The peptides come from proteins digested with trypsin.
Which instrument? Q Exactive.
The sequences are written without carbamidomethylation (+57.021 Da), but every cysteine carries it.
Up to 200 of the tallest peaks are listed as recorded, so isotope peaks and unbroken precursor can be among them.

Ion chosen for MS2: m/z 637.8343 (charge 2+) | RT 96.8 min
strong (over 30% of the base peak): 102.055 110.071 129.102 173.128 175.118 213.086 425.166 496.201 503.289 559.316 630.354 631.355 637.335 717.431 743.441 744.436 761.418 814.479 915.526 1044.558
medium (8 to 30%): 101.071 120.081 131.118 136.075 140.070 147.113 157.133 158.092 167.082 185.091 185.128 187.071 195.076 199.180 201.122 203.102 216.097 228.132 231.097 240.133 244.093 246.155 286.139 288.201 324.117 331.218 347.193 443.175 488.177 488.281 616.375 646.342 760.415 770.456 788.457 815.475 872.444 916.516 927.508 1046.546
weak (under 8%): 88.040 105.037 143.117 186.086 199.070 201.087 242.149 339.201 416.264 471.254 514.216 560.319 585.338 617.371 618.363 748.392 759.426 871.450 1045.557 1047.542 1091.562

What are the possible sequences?
#1 ETETALAALEAR (prob. 99%)

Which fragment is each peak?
{"630.354": "y6", "743.441": "y7", "559.316": "y5", "175.118": "y1", "915.526": "y9", "814.479": "y8", "102.055": "a1", "213.086": "b2-H2O", "1044.558": "y10", "631.355": "y6 M+1", "246.155": "y2", "488.281": "y4", "231.097": "b2", "815.475": "y8 M+1", "158.092": "y1-NH3", "443.175": "b4-H2O", "157.133": "int(AL-CO)", "185.128": "int(AL)", "203.102": "a2", "1045.557": "y10 M+1", "201.087": "int(EA)", "514.216": "b5-H2O", "471.254": "y4-NH3", "560.319": "y5 M+1"}

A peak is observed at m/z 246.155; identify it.
At m/z 246.155: y2, corresponding to the last 2 residues (AR), charge 1+.

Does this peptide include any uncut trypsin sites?
Zero missed sites.

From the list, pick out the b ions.
b2.